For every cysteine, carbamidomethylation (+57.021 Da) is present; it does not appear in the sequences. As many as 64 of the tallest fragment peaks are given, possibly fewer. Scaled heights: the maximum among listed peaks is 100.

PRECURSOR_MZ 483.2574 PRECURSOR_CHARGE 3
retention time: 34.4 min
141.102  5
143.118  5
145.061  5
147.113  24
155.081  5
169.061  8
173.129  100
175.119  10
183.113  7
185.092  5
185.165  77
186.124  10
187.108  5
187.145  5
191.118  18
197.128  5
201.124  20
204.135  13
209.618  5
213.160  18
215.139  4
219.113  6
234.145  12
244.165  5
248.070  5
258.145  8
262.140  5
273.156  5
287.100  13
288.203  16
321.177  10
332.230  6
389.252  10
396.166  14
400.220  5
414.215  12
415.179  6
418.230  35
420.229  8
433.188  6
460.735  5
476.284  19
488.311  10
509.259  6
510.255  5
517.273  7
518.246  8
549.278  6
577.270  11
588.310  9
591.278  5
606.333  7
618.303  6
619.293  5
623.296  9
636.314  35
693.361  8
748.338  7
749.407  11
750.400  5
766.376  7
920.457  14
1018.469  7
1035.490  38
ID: VITVDGNICSGKGK
Estimated confidence: confident
Modifications: only the fixed ones
Chemical formula: C60H106N18O21S
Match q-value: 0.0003
Stretches of unproven order: V1-I2, T3-V4, G6-I8
Marked peaks: 147.113 = y1, 185.165 = a2, 186.124 = y2-H2O, 187.108 = y2-NH3, 204.135 = y2, 213.160 = b2, 273.156 = internal-SGK, 287.100 = internal-DGN, 332.230 = y3, 389.252 = y4, 433.188 = internal-CSGK, 460.735 = y9 2+, 476.284 = y5, 518.246 = y10 2+, 618.303 = y12 2+, 619.293 = y6-NH3, 636.314 = y6, 920.457 = y9, 1018.469 = y10-NH3, 1035.490 = y10

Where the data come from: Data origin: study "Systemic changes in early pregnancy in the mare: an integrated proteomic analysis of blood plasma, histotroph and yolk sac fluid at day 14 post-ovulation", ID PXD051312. Sample organism: Equus caballus. The sample was digested using trypsin. Fragmentation by HCD.